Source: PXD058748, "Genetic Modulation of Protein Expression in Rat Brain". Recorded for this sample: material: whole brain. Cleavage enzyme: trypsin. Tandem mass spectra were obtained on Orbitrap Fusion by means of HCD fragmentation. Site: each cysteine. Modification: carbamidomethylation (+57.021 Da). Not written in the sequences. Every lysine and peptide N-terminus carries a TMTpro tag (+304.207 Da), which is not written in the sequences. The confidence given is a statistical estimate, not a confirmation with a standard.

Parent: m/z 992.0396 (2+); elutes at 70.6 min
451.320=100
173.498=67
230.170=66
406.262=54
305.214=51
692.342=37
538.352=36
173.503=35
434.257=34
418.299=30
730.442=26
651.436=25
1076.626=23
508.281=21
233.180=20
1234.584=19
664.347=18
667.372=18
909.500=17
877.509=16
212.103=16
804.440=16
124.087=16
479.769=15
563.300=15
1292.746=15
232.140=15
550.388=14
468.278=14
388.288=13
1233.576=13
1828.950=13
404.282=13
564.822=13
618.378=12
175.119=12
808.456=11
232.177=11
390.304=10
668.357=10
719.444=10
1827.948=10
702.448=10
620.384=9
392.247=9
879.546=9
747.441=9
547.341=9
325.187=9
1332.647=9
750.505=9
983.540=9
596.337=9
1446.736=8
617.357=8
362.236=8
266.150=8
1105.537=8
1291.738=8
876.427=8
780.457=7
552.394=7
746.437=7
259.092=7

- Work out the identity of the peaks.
  451.320 [y(1)+], 538.352 [y(2)+], 651.436 [y(3)+], 750.505 [y(4)+], 879.546 [y(5)+], 1291.738 [y(9)+], 434.257 [b(1)+], 563.300 [b(2)+], 692.342 [b(3)+], 876.427 [b(5)+], 1233.576 [b(8)+], 1332.647 [b(9)+], 406.262 [a(1)+], 664.347 [a(3)+], 305.214 [cleaved tag], 1234.584 [b(8)+ isotope]

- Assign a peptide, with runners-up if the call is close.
  EEEPSVEEVLSK 99%

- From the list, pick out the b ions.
  b1, b2, b3, b5, b8 and b9.

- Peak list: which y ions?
  y1, y2, y3, y4, y5 and y9.